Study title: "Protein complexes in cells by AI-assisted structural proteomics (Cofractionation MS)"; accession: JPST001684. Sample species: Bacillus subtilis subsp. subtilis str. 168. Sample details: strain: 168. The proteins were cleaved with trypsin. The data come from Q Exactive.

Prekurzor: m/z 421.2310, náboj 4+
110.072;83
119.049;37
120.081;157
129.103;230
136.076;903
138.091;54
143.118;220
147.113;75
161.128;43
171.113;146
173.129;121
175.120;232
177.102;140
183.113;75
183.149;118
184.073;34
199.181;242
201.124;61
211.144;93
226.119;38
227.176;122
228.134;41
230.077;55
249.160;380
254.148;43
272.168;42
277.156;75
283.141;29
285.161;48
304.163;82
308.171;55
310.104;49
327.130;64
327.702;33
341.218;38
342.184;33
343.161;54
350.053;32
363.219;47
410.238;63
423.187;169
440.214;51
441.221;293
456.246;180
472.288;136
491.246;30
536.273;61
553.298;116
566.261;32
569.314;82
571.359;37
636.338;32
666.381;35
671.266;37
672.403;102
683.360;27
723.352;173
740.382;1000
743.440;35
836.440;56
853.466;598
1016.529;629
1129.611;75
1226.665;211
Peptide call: LLNDPLYIGNKHER
Probability correct: 0.99
PTMs: none | Elemental formula: C75H120N22O22 | Calculated mass: 1680.8948 Da | Intensity explained: 76% | Backbone bonds with an ion: 12 of 13 | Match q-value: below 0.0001 | From protein: NAD-dependent malic enzyme 2 (maeA, P45868) | Location: 224-237 | Protein's organism: Bacillus subtilis | Observed mass: 1680.895 Da | Order taken from the database: none
Assignments: [(110.07, "imm(H)"), (136.08, "imm(Y)"), (143.12, "internal-IG-CO"), (171.11, "internal-IG"), (175.12, "y1"), (183.15, "internal-PL-CO"), (199.18, "a2"), (211.14, "internal-PL"), (227.18, "b2"), (228.13, "internal-LN"), (230.08, "internal-ND"), (249.16, "internal-LY-CO"), (277.16, "internal-LY"), (285.16, "y4²⁺"), (304.16, "y2"), (327.13, "internal-NDP"), (341.22, "b3"), (342.18, "y5²⁺"), (343.16, "internal-LND"), (440.21, "internal-LNDP"), (441.22, "y3"), (456.25, "b4"), (536.27, "b5-NH3"), (553.30, "b5"), (569.31, "y4"), (666.38, "b6"), (683.36, "y5"), (723.35, "y6-NH3"), (740.38, "y6"), (836.44, "y7-NH3"), (853.47, "y7"), (1016.53, "y8"), (1129.61, "y9"), (1226.67, "y10")]